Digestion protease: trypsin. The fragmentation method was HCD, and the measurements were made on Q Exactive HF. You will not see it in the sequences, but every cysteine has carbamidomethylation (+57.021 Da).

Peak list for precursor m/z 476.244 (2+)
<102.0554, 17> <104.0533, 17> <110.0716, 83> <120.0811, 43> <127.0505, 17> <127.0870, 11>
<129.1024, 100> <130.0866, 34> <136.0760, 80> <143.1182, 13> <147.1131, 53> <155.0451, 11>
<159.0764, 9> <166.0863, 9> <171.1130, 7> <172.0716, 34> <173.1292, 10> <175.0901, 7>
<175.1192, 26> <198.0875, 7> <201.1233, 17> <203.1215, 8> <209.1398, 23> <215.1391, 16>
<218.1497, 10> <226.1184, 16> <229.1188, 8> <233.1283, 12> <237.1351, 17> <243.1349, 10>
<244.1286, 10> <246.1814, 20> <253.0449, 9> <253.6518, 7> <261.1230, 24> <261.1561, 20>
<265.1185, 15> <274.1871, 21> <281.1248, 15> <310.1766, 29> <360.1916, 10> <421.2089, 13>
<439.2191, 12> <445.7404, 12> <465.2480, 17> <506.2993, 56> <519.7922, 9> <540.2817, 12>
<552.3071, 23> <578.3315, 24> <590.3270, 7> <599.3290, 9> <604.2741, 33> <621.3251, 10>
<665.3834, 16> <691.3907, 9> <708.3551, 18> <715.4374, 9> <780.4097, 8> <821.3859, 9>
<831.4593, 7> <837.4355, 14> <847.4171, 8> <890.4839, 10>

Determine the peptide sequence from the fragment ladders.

The neutral mass is 950.473 Da for the 2+ precursor at m/z 476.244.

y series read C-terminus first; origin at water plus a proton (19.018):
y1 147.1131: +128.0953 = K
y2 310.1766: +163.0635 = Y
y3 439.2191: +129.0425 = E
y4 552.3071: +113.0880 = L/I
y5 665.3834: +113.0763 = L/I
y6 780.4097: +115.0263 = D
y7 837.4355: +57.0258 = G
Step from the last y ion to MH+: 114.05 = N

Answer: the peptide is NGDILEYK, with calculated mass 950.471 Da. The mass differences alone cannot distinguish L from I.

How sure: 99%
Fragment annotation:
129.10: y1-18
136.08: immonium Y
147.11: y1
172.07: b2
130.09: y1-17
310.18: y2
552.31: y4
102.06: immonium E
665.38: y5
837.44: y7
421.21: y3-18
439.22: y3
155.05: b2-17
780.41: y6